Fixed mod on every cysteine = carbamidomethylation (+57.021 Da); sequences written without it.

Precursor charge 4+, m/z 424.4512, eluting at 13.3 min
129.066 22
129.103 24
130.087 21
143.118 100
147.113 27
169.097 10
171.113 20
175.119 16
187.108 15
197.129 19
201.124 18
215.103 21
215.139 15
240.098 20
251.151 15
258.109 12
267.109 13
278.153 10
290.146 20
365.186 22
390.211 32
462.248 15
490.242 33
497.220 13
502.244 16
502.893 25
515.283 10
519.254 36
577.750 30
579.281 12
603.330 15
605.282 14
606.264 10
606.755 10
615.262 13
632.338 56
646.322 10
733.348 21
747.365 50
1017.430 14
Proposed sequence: AVEQLHEEQEHSMK
Posterior probability: 0.99
PTMs: none | Chemical formula: C70H111N21O26S | Theoretical neutral mass: 1693.7730 Da | Matched intensity: 32% | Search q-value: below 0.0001 | Observed mass: 1693.776 Da | Order taken from the database: A1-V2, E3-L5, E7-E10
Marked peaks: 129.103 y1-H2O, 130.087 y1-NH3, 143.118 a2, 147.113 y1, 171.113 b2, 278.153 y2, 365.186 y3, 502.244 y4, 577.750 y9^2, 1017.430 y8

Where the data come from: Digestion was done with trypsin. The technique used to fragment the peptides was HCD.